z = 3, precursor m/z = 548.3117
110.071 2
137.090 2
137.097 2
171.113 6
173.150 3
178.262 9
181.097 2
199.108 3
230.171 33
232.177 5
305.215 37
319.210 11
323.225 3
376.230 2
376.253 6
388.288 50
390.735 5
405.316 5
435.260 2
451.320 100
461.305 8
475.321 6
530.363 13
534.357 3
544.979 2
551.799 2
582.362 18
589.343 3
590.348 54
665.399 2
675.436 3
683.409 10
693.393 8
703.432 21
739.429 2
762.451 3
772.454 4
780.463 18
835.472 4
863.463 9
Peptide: (tmtpro)-AVDIC(cam)PTMK(tmtpro) (99%)
Modifications: a TMTpro tag on the N-terminus, carbamidomethylation on C5 and a TMTpro tag on K9
Elemental formula: C59[13C]14H125N13[15N]4O20S2
Precursor error: +3.2 ppm
Cleavages seen: 8 of 8
Protein: Complement C5 (C5, P06684)
Position in protein: 1159-1167
Protein's organism: Mus musculus
Measured neutral mass: 1641.913 Da
Order not shown by the fragments: none
Fragment annotation: 451.320 is y1 | 582.362 is y2 | 683.409 is y3 | 780.463 is y4 | 390.735 is y4²⁺ | 376.253 is b1 | 475.321 is b2 | 590.348 is b3 | 703.432 is b4 | 863.463 is b5 | 665.399 is y3-H2O | 762.451 is y4-H2O | 675.436 is a4 | 835.472 is a5 | 171.113 is int(PT-CO) | 181.097 is int(PT-H2O) | 199.108 is int(PT) | 305.215 is cleaved tag

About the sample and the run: Origin (species): Mus musculus. The sample: material: heart. Protease: trypsin. Note that the data were acquired on Orbitrap Fusion Lumos with HCD fragmentation.